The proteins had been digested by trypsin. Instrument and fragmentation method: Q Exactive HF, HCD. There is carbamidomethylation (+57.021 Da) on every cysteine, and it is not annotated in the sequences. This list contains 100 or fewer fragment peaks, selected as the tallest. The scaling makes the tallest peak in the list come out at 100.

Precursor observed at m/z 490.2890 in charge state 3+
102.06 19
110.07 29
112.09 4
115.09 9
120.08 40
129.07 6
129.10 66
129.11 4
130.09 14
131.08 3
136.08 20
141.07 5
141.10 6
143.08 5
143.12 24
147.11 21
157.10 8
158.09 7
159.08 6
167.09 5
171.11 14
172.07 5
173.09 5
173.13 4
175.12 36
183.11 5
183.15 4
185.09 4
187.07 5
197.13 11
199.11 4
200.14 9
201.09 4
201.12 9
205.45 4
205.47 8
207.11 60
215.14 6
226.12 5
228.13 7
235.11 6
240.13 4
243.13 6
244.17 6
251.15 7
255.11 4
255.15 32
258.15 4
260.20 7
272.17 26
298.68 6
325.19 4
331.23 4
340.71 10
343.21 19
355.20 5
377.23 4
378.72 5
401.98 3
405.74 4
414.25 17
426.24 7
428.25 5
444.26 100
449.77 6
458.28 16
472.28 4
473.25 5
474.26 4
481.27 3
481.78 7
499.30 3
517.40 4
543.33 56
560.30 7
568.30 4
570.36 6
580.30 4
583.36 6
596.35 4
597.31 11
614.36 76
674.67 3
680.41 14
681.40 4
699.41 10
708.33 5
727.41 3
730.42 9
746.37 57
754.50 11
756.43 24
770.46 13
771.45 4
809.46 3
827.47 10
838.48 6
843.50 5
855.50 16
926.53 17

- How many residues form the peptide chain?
  The peptide is 14 residues long.

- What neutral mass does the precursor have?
  Result 1467.845 Da; calc: (m/z − 1.00728) × 3.

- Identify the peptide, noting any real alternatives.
  KKAELEGVAVTAPR
Conf.: 99%

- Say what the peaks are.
  444.26: y4; 614.36: y6; 129.10: b2(2+); 543.33: y5; 175.12: y1; 255.15: y2-NH3; 272.17: y2; 756.43: b7; 143.12: internal VA-CO; 343.21: y3; 102.06: E immonium; 926.53: b9; 855.50: b8; 171.11: internal VA; 770.46: y8; 699.41: b6; 201.12: internal VT; 200.14: internal KA; 157.10: internal GV; 426.24: y4-H2O; 158.09: y1-NH3; 228.13: internal GVA; 570.36: b5; 243.13: internal EL; 159.08: internal EG-CO; 215.14: internal EL-CO; 298.68: y6-H2O(2+); 428.25: b8(2+); 173.09: internal TA; 187.07: internal EG; 378.72: b7(2+); 183.11: internal VT-H2O; 112.09: R-NH3 immonium; 173.13: internal VT-CO; 596.35: y6-H2O; 129.11: R immonium; 201.09: internal AE

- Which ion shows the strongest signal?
  That peak, m/z 444.26, is y4: the last 4 residues (TAPR), charge 1+.

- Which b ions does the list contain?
  b2, b5, b6, b7, b8 and b9.

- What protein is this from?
  Coiled-coil domain-containing protein 9 (CCDC9, Q9Y3X0), residues 43 to 56.